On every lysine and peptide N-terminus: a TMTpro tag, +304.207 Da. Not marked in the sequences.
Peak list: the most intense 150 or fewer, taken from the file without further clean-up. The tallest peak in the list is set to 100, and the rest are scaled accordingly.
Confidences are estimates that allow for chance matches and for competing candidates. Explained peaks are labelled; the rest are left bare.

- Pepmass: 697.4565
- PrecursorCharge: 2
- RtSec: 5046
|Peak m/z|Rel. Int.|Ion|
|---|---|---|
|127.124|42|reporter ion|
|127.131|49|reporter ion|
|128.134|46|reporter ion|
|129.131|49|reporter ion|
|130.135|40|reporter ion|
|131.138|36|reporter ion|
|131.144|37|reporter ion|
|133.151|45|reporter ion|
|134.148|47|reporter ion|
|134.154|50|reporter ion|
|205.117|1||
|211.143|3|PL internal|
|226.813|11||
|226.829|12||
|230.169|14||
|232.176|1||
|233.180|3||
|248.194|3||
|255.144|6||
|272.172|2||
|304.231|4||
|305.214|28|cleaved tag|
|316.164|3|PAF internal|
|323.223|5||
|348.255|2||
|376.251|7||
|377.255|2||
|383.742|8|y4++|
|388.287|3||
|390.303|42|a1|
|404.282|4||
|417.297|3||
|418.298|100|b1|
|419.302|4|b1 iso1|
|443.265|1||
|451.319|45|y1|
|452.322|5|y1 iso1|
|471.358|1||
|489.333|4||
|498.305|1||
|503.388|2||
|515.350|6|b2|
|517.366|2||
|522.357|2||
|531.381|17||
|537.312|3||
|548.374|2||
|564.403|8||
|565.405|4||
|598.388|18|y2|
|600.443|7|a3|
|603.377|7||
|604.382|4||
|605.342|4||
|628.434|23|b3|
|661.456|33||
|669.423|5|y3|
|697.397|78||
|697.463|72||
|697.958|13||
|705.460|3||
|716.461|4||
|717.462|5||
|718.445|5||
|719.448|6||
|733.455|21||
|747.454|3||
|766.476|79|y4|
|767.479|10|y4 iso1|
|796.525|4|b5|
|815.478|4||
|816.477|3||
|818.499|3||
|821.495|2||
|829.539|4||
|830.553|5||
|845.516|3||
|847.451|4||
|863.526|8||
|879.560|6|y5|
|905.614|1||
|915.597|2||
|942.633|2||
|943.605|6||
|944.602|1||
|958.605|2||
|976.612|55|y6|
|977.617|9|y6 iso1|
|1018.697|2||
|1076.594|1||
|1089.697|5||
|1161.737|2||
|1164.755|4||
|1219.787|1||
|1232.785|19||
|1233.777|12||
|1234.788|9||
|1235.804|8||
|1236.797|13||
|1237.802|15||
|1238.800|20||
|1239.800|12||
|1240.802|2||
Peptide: LPLPAFK
Confidence in the match: 0.98
PTMs: only the fixed ones | Formula: C56[13C]14H114N10[15N]4O14 | Calculated mass: 1392.8990 Da | Precursor mass error: -0.4 ppm | Share of listed intensity explained: 61% | Cleavages seen: 6 of 6 | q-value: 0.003 | From protein: Uncharacterized protein (Bd2229, Q6MKZ7) | Residues: 121-127 | Measured neutral mass: 1392.898 Da

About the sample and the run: In terms of species, the sample is from Bdellovibrio bacteriovorus HD100. Sample conditions: strain: HD100 and K-12 MG1655; material: cell pellet; genotype: wild type; medium: Ca/HEPES buffer. Cleavage enzyme: trypsin. Measurements were performed with Orbitrap Fusion Lumos as the instrument.